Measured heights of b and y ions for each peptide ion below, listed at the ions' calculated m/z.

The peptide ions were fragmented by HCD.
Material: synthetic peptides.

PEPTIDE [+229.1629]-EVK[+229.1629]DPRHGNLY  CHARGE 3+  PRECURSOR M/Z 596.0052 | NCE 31
465.787 100 b4^2
603.289 2 y5
746.425 1 b9^2
856.442 60 y7
930.566 2 b4

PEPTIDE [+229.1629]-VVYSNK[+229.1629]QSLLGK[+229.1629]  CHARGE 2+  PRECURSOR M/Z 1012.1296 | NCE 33
329.239 100 b1
376.276 38 y1
428.307 82 b2
433.297 98 y2
546.381 44 y3
591.370 39 b3
616.411 20 y7^2
639.385 10 b7^2
659.465 17 y4
673.432 23 y8^2
678.402 24 b4
682.901 22 b8^2
716.948 24 y9^2
739.443 35 b9^2
746.497 36 y5
792.445 12 b5
795.985 37 b10^2
798.480 40 y10^2
824.495 10 b11^2
848.014 76 y11^2
874.556 39 y6
1149.703 26 b6
1231.814 11 y7
1277.762 24 b7
1345.857 17 y8
1364.794 21 b8
1432.889 28 y9
1477.878 17 b9
1590.962 21 b10
1595.952 23 y10
1695.021 21 y11

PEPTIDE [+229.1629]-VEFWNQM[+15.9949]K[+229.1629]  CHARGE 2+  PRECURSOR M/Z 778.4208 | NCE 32
329.239 64 b1
376.276 48 y1
458.281 100 b2
523.311 11 y2
605.350 59 b3
651.370 10 y3
765.413 17 y4
791.429 37 b4
905.472 36 b5
951.492 15 y5
1033.530 34 b6
1098.560 19 y6
1180.566 5 b7
1227.603 20 y7

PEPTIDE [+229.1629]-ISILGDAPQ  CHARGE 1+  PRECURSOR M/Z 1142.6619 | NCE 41
147.076 7 y1
244.129 19 y2
343.254 45 b1
430.286 100 b2
543.370 29 b3
656.454 12 b4
713.476 8 b5
828.503 34 b6

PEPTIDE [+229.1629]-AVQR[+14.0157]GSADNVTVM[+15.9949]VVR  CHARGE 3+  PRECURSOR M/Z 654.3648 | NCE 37
175.119 48 y1
274.187 5 y2
301.207 7 b1
349.729 6 b4^2
373.256 6 y3
378.240 2 b5^2
400.276 13 b2
421.756 2 b6^2
514.788 100 b8^2
520.291 2 y4
528.334 14 b3
571.809 29 b9^2
619.360 29 y5
621.344 34 b10^2
671.867 41 b11^2
720.407 8 y6
721.402 24 b12^2
755.473 7 b5
794.919 10 b13^2
819.476 2 y7
844.454 3 b14^2
933.519 8 y8
1048.546 2 y9
1142.612 4 b9
1263.636 2 y12

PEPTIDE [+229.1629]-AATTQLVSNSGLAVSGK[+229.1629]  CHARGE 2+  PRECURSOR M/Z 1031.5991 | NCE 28
301.207 27 b1
372.244 33 b2
376.276 18 y1
433.297 39 y2
473.292 33 b3
474.290 3 y8^2
520.329 91 y3
574.340 27 b4
619.398 37 y4
690.435 39 y5
702.398 48 b5
803.519 8 y6
815.482 68 b6
860.540 30 y7
881.499 2 y16^2
914.551 100 b7
947.572 33 y8
1001.583 28 b8
1061.615 33 y9
1115.626 18 b9
1148.647 93 y10
1202.658 14 b10
1247.716 52 y11
1259.679 8 b11
1360.800 26 y12
1372.763 18 b12
1443.800 15 b13
1488.858 12 y13
1542.869 19 b14
1589.906 8 y14
1629.901 4 b15
1690.954 5 y15
1761.991 3 y16

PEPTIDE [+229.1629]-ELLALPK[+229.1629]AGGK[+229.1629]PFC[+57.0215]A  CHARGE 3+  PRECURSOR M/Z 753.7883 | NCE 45
250.086 20 y2
359.213 100 b1
397.154 3 y3
472.297 95 b2
483.257 1 y7^2
494.207 11 y4
585.381 95 b3
612.410 8 b7^2
647.929 2 b8^2
656.418 97 b4
676.439 2 b9^2
697.405 2 y9^2
704.950 2 b10^2
745.931 8 y10^2
769.502 32 b5
802.473 2 y11^2
851.465 5 y5
883.579 2 b11^2
908.486 4 y6
965.508 11 y7
1036.545 10 y8
1085.655 1 b14^2
1223.813 1 b7
1490.855 3 y10

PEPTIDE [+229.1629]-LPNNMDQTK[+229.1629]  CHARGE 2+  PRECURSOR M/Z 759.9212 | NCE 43
343.254 100 b1
376.276 54 y1
440.307 5 b2
477.323 54 y2
554.350 8 b3
668.393 13 b4
720.409 24 y4
799.433 4 b5
851.449 13 y5
965.492 8 y6
1042.519 2 b7
1079.535 4 y7
1143.567 2 b8
1176.588 24 y8

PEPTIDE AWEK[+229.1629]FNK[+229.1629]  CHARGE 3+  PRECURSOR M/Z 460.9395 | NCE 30
245.663 2 y2^2
258.124 30 b2
372.716 5 b4^2
376.276 65 y1
387.166 2 b3
490.319 100 y2
497.826 52 y4^2
562.347 100 y5^2
637.387 34 y3
655.387 4 y6^2
744.424 4 b4

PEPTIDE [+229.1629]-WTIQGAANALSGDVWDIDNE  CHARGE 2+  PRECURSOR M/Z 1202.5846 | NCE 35
148.060 4 y1
262.103 24 y2
377.130 10 y3
416.250 48 b1
490.214 6 y4
517.297 68 b2
630.381 78 b3
758.440 100 b4
791.321 4 y6
815.461 60 b5
886.498 92 b6
957.536 64 b7
1071.578 72 b8
1142.616 80 b9
1255.700 30 b10
1342.732 10 b11
1399.753 2 b12
1514.780 22 b13
1613.849 4 b14

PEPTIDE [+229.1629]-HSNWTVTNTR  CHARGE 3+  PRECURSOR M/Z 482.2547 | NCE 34
175.119 14 y1
184.118 5 b1^2
227.634 4 b2^2
246.132 2 y4^2
276.167 5 y2
284.656 31 b3^2
367.229 28 b1
377.695 16 b4^2
390.210 17 y3
428.219 7 b5^2
454.261 19 b2
491.257 92 y4
568.304 66 b3
590.326 100 y5
691.373 82 y6
754.383 7 b4
877.453 13 y7